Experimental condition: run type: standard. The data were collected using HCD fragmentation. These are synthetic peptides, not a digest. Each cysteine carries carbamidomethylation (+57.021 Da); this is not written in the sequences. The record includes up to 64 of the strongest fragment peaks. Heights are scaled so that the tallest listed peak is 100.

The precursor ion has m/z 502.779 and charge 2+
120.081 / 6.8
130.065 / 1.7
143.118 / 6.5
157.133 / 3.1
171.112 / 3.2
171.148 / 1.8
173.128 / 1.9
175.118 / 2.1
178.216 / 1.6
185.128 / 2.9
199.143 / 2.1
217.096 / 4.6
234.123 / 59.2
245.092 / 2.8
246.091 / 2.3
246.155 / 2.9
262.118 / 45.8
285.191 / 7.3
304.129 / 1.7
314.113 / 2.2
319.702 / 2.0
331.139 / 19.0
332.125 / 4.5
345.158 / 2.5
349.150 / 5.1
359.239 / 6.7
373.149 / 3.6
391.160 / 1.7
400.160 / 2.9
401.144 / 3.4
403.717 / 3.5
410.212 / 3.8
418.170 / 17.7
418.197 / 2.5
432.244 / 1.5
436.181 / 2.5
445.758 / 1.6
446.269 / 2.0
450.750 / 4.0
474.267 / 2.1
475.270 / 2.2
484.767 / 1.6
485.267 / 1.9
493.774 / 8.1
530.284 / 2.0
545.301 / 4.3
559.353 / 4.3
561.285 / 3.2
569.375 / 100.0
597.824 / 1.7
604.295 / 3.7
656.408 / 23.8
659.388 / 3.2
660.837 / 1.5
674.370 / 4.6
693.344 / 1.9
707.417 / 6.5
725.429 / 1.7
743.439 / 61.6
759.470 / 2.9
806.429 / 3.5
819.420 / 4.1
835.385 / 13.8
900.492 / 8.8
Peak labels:
* 175.118 = y1
* 246.155 = y2
* 359.239 = y3
* 569.375 = y5
* 285.191 = y5^2+
* 656.408 = y6
* 743.439 = y7
* 445.758 = y8^2+
* 262.118 = b2
* 349.150 = b3
* 436.181 = b4
* 319.702 = y6-H2O^2+
* 725.429 = y7-H2O
* 245.092 = b2-NH3
* 331.139 = b3-H2O
* 332.125 = b3-NH3
* 418.170 = b4-H2O
* 234.123 = a2
* 493.774 = precursor-H2O^2+
* 157.133 = internal LA-CO
* 185.128 = internal LA
* 120.081 = Imm-F
Shortlist:
1. NFSSPILAR - secure, 99%
Modified residues: none
Bonds covered: 7 of 8
Measured neutral mass: 1003.543 Da
Order not shown by the fragments: P5-I6